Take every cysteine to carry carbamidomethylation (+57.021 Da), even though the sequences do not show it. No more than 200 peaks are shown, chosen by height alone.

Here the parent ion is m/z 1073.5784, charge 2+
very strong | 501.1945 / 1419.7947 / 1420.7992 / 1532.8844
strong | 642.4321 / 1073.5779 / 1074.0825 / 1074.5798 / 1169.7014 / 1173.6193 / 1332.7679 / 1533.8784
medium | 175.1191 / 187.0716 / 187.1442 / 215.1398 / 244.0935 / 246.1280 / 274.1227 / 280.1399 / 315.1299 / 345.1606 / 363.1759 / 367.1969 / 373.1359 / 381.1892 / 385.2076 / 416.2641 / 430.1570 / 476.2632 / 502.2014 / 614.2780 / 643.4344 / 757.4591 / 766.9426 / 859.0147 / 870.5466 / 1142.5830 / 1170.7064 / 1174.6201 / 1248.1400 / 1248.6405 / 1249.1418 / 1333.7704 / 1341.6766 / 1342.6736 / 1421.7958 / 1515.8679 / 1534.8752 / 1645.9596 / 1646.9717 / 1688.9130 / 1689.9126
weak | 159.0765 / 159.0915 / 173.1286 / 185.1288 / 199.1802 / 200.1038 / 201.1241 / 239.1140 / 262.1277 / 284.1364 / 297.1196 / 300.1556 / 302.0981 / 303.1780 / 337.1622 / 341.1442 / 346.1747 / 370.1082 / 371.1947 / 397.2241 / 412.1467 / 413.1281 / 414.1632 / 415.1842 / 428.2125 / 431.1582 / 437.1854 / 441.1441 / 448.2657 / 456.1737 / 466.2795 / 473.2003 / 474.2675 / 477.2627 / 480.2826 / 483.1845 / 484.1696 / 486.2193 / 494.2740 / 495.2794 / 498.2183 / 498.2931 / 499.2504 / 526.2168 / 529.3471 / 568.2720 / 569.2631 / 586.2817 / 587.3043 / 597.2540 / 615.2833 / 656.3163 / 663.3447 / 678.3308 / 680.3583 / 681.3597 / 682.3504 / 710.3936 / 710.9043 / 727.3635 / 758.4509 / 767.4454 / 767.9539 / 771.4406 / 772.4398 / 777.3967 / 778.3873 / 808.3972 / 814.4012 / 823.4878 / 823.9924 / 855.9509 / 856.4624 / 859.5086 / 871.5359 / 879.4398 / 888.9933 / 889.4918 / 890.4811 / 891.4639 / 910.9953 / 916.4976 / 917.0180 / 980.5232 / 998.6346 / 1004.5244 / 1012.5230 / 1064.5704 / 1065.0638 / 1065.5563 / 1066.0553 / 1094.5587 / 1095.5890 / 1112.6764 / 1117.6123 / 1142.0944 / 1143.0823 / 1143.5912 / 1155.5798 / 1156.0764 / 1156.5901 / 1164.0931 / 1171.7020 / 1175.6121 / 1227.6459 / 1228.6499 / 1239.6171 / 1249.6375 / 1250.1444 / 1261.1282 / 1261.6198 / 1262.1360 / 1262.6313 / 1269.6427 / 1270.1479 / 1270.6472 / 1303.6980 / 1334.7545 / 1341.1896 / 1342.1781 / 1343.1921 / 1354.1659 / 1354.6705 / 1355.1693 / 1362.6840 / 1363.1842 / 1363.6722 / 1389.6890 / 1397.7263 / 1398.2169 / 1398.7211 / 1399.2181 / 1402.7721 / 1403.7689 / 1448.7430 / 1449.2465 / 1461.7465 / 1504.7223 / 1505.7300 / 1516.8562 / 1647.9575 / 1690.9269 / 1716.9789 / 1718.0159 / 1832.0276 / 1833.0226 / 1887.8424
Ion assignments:
159.0765  a2
173.1286  int IS-CO
175.1191  y1
185.1288  int AI
187.0716  b2
200.1038  int AQ
201.1241  int IS
244.0935  int QD
297.1196  b3-H2O
300.1556  int DAI
303.1780  y2
315.1299  b3
412.1467  b4-H2O
413.1281  b4-NH3
416.2641  y3
428.2125  int QDAI
430.1570  b4
431.1582  b4 13C
473.2003  a5
483.1845  b5-H2O
484.1696  b5-NH3
501.1945  b5
502.2014  b5 13C
529.3471  y4
586.2817  a6
597.2540  b6-NH3
614.2780  b6
615.2833  b6 13C
642.4321  y5
643.4344  y5 13C
710.3936  y12^2+
727.3635  b7
757.4591  y6
766.9426  y13^2+
767.4454  y13^2+ 13C
767.9539  y13^2+ 13C2
814.4012  b8
823.4878  y14^2+
823.9924  y14^2+ 13C
859.0147  y15^2+
859.5086  y15^2+ 13C
870.5466  y7
998.6346  y8
1064.5704  parent-H2O^2+
1065.0638  parent-NH3^2+
1065.5563  parent-NH3^2+ 13C
1066.0553  parent-NH3^2+ 13C2
1073.5779  parent^2+
1074.0825  parent^2+ 13C
1074.5798  parent^2+ 13C2
1112.6764  y9
1169.7014  y10
1170.7064  y10 13C
1171.7020  y10 13C2
1332.7679  y11
1333.7704  y11 13C
1389.6890  b13
1402.7721  y12-NH3
1403.7689  y12-NH3 13C
1419.7947  y12
1420.7992  y12 13C
1421.7958  y12 13C2
1504.7223  b14
1505.7300  b14 13C
1515.8679  y13-NH3
1532.8844  y13
1533.8784  y13 13C
1534.8752  y13 13C2
1645.9596  y14
1646.9717  y14 13C
1832.0276  y16
1833.0226  y16 13C
Candidate sequences:
* DAQDAIISYGNKLDLLLQR | high, 99%
PTMs: none; Monoisotopic mass: 2145.1430 Da; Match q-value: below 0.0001; Source protein: PDZ and LIM domain protein Zasp (DPMN_030916, A0A9D4RGT9); Protein positions: 33-51; Taxon: Dreissena polymorpha

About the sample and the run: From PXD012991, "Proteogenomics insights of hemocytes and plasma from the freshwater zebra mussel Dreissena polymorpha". Sample organism: Dreissena polymorpha. The protease here was trypsin. Spectra from Q Exactive.